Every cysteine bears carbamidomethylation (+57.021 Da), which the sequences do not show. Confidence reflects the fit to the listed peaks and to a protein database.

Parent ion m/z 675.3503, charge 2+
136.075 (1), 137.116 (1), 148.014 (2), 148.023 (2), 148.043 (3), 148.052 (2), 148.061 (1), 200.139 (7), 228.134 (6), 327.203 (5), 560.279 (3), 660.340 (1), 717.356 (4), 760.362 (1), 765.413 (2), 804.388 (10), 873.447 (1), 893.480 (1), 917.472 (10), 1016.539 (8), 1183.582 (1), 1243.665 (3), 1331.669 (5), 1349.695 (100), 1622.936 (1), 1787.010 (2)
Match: R(+10)CEPIAMTVPR(+10)
Conf.: 40%
Other possibilities: something unlisted (confidence 60%)
Precursor neutral mass: 1348.686 Da
Peaks accounted for: y10 at 1183.582, precursor at 1349.695

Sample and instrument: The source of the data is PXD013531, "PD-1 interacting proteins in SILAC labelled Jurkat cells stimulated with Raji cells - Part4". Sample organism: Homo sapiens. Jurkat-PD-1-OST cells mixed with SILAC heavy (Lys8/Arg10) Raji cells plus SEE, lysed in n-dodecyl-β-maltoside, Strep-Tactin affinity purification, trypsin digestion; Orbitrap Fusion Lumos HCD data-dependent acquisition. Conditions of this sample: strain: Jurkat T cells with heavy-labelled Raji B cells; material: PD-1-OST affinity-purified complexes from cell lysate; extract: Strep-Tactin affinity purification. Proteins were subjected to digestion with trypsin. The data come from Orbitrap Fusion Lumos. These are deconvoluted peaks, so an ion of higher charge, the precursor included, can appear at its 1+ m/z.